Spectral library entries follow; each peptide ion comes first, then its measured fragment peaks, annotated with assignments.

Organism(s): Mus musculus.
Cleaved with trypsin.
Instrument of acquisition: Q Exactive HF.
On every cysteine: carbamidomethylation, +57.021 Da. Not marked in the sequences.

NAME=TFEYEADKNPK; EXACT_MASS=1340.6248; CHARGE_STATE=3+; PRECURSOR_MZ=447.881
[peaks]
101.071,"20.0"
102.055,"17.3" = imm. E
110.072,"8.5"
120.081,"56.9" = imm. F
129.102,"40.9" = y1-H2O
130.086,"14.6" = y1-NH3
136.076,"29.1" = imm. Y
143.118,"12.8"
147.113,"27.7" = y1
149.023,"28.2"
167.034,"3.9"
167.055,"11.1"
171.138,"17.9"
173.092,"14.4"
173.128,"100.0"
175.119,"4.6"
177.102,"13.9"
183.076,"8.9"
187.144,"3.8"
197.128,"3.5"
200.103,"4.6"
201.087,"7.5"
201.123,"16.0"
205.097,"8.5"
221.128,"91.2" = a2
243.133,"4.2"
244.166,"15.1" = y2
247.108,"22.4"
249.123,"30.0" = b2
265.118,"25.3"
275.102,"9.0"
277.119,"14.5"
293.112,"11.4"
303.966,"3.4"
311.134,"3.3"
358.207,"9.5" = y3
360.028,"17.9"
361.026,"39.6"
362.026,"67.5"
392.202,"11.1" = y7-H2O 2+
429.209,"3.2" = int. ADKN
430.091,"3.2"
432.088,"9.2"
462.227,"11.7"
470.741,"4.9"
482.741,"23.5" = y8 2+
486.302,"11.4" = y4
506.258,"11.9"
525.266,"7.9"
538.256,"30.5" = y9-H2O 2+
547.261,"15.2" = y9 2+
561.774,"13.0"
570.780,"8.1"
571.280,"10.9"
585.314,"3.4"
601.328,"8.2" = y5
620.795,"9.8" = y10 2+
626.348,"4.3"
672.368,"26.8" = y6
721.417,"4.2"
741.376,"3.3"
801.410,"22.4" = y7
812.417,"14.1"
964.477,"16.3" = y8
Conf.: 0.99

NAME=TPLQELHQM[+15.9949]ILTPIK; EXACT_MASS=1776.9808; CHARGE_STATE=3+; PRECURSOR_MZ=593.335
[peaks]
101.071,"7.1" = imm. Q
110.072,"13.7" = imm. H
129.102,"30.1" = y1-H2O
130.086,"35.7" = y1-NH3
147.113,"62.5" = y1
153.102,"6.6"
167.056,"6.4"
171.113,"44.7" = a2
183.149,"58.5" = int. PL-CO
199.108,"32.2" = b2
211.144,"24.4" = int. PL
239.095,"17.1"
242.150,"7.7" = int. LQ
260.197,"8.1" = y2
276.192,"5.9"
285.009,"20.2"
294.181,"7.8" = b3-H2O
299.062,"17.9"
312.191,"14.5" = b3
339.203,"8.3" = int. PLQ
355.070,"100.0"
357.249,"58.4" = y3
371.193,"12.9" = int. LQE
373.081,"5.5"
415.036,"5.3"
418.996,"7.8"
440.250,"6.5" = b4
458.298,"19.9" = y4
468.245,"6.8" = int. PLQE
471.278,"6.2" = y8-H2O 2+
474.250,"7.1" = b8 2+
497.244,"5.3"
538.319,"15.1"
547.769,"22.1" = b9 2+
548.813,"14.6" = y9 2+
553.787,"13.3"
559.652,"43.7" = y14 3+
571.382,"11.9" = y5
590.311,"8.5"
604.312,"16.8" = b10 2+
605.355,"7.0" = y10 2+
651.846,"13.4" = b11-H2O 2+
660.855,"15.7" = b11 2+
669.877,"9.2" = y11 2+
684.463,"8.8" = y6
692.900,"6.9"
693.399,"9.6"
701.907,"6.8" = y12-CH4SO 2+
702.364,"11.5" = b12-H2O 2+
711.374,"5.4" = b12 2+
724.899,"15.2" = y12-H2O 2+
725.394,"34.2" = y12-NH3 2+
733.906,"20.3" = y12 2+
758.448,"19.5" = y13-CH4SO 2+
767.504,"8.4" = y7-CH4SO
790.447,"41.7" = y13 2+
831.501,"6.2" = y7
838.970,"6.6" = y14 2+
839.478,"8.4" = y14 2+ M+1
895.558,"7.3" = y8-CH4SO
959.561,"9.4" = y8
1032.615,"5.6" = y9-CH4SO
1096.615,"8.9" = y9
1223.640,"5.8"
Conf.: 0.99

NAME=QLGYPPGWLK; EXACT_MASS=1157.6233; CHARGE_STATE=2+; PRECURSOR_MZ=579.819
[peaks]
101.071,"5.3" = a1
110.072,"1.6"
120.081,"5.8"
129.066,"3.5"
129.102,"12.7" = y1-H2O
130.065,"3.1"
130.086,"6.6" = y1-NH3
136.076,"73.3" = imm. Y
141.066,"1.6"
147.113,"10.7" = y1
159.092,"7.2" = imm. W
169.133,"3.0"
175.118,"1.2"
185.165,"2.8"
193.097,"17.0"
196.144,"18.0"
197.128,"17.4"
199.181,"1.4"
201.123,"7.9"
213.159,"1.5"
213.974,"4.1"
213.986,"2.6"
214.155,"28.4" = a2
224.139,"10.6" = b2-H2O
225.123,"8.1" = b2-NH3
229.118,"5.5"
242.150,"12.4" = b2
254.149,"3.2"
260.197,"4.4" = y2
281.160,"5.5" = b3-H2O
282.144,"3.2" = b3-NH3
299.171,"8.8" = b3
341.161,"4.8" = int. PGW
349.205,"12.8" = y6 2+
355.069,"1.2"
410.218,"5.5"
416.230,"7.2"
417.213,"6.1"
438.212,"8.2" = int. PPGW
444.224,"10.1" = b4-H2O
446.275,"3.7" = y3
454.245,"3.6" = int. PGWL
503.296,"3.7" = y4
519.314,"1.6"
523.303,"3.2"
541.277,"1.2" = b5-H2O
551.298,"9.2" = int. PPGWL
569.309,"10.6"
570.814,"18.3" = precursor-H2O 2+
600.350,"20.3" = y5
618.380,"3.1"
658.298,"2.8"
679.393,"6.4"
695.350,"5.2" = b7-H2O
697.403,"100.0" = y6
731.465,"4.7"
771.380,"1.2"
853.432,"2.8"
860.465,"2.5" = y7
881.432,"4.8" = b8-H2O
917.488,"21.1" = y8
931.580,"5.3"
947.492,"1.4"
994.511,"1.5" = b9-H2O
Conf.: 0.99

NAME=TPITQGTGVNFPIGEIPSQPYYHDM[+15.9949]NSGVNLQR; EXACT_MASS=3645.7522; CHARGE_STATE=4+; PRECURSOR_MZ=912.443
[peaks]
101.071,"4.3" = imm. Q
120.081,"41.8" = imm. F
175.118,"2.5" = y1
183.149,"20.1" = int. PI-CO
187.071,"3.1" = int. GE
211.144,"16.1" = int. PI
268.165,"15.0" = int. PIG
295.140,"9.9" = int. PSQ-H2O
300.155,"4.3" = int. IGE
303.177,"3.2" = y2
312.192,"3.5" = b3
313.150,"11.1" = int. PSQ
369.213,"9.0"
397.208,"32.9" = int. PIGE
413.239,"3.9" = b4
510.291,"8.3" = int. PIGEI
530.304,"4.0" = y4
541.298,"3.9" = b5
558.787,"26.0"
572.221,"3.3"
573.269,"2.6" = int. PSQPY
607.314,"3.0"
643.255,"2.7"
660.840,"2.5"
674.639,"8.2" = y17 3+
674.976,"11.9" = y17 3+ M+1
691.344,"2.6"
699.365,"2.9" = b7
712.337,"2.6" = y18 3+
756.389,"3.3" = b8
778.370,"2.5"
818.188,"9.4"
823.388,"7.9" = y14-CH4SO 2+
844.401,"9.2" = y22 3+
855.385,"33.9" = y14 2+
855.461,"4.3" = b9
930.936,"3.4" = y16-CH4SO 2+
962.931,"8.9" = y16 2+
969.498,"22.8" = b10
970.951,"6.9"
979.460,"32.5" = y17-CH4SO 2+
988.413,"2.9"
1002.448,"3.5" = y17-H2O 2+
1011.345,"3.3"
1011.460,"100.0" = y17 2+
1034.511,"2.6" = y9
1036.001,"2.6" = y18-CH4SO 2+
1068.000,"6.5" = y18 2+
1085.518,"2.6"
1098.550,"6.9" = b11-H2O
1100.534,"3.7"
1116.567,"38.3" = b11
1129.035,"3.6" = y20-CH4SO 2+
1142.597,"3.9"
1149.524,"3.8" = y10
1161.028,"15.9" = y20 2+
1234.095,"3.0" = y22-CH4SO 2+
1234.595,"6.6" = y22-CH4SO 2+ M+1
1266.102,"7.2" = y22 2+
1266.597,"13.7" = y22 2+ M+1
1286.585,"7.5" = y11
1512.760,"3.1" = b15
1609.842,"2.4"
1709.757,"8.3" = y14
Conf.: 0.98